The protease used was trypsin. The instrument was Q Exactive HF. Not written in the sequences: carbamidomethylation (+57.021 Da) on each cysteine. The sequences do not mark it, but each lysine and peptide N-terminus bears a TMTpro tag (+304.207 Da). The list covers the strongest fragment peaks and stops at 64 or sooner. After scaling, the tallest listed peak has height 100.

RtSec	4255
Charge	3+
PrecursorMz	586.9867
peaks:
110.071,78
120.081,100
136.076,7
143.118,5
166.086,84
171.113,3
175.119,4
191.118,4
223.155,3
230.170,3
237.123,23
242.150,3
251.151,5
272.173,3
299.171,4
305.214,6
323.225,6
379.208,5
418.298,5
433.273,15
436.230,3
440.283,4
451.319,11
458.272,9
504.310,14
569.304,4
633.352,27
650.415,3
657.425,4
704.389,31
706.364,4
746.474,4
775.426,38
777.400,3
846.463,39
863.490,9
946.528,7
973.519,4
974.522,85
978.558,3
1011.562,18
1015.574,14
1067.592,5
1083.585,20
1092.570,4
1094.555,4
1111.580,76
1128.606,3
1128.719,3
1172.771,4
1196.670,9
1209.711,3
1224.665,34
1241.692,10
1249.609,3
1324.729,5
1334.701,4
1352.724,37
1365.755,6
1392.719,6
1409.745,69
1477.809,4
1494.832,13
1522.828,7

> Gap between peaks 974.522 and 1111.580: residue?
Gap of 137.058 observed, consistent with residue mass 137.059 for histidine (H).

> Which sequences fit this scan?
QAEAAAQHLQGLAF (near certain)

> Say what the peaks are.
120.08	imm(F)
974.52	b7+
166.09	y1+
110.07	imm(H)
1111.58	b8+
1409.75	b11+
846.46	b6+
775.43	b5+
1352.72	b10+
1224.67	b9+
704.39	b4+
633.35	b3+
237.12	y2+
1083.59	a8+
433.27	b1+
504.31	b2+
1494.83	a12+
1196.67	a9+
1522.83	b12+
946.53	a7+
1392.72	b11-NH3+
305.21	tag ion
251.15	int HL
1324.73	a10+
379.21	int QHL
143.12	int GL-CO
1094.56	b8-NH3+
299.17	int LQG
1334.70	b10-H2O+
223.16	int HL-CO
242.15	int LQ
171.11	int GL
436.23	int HLQG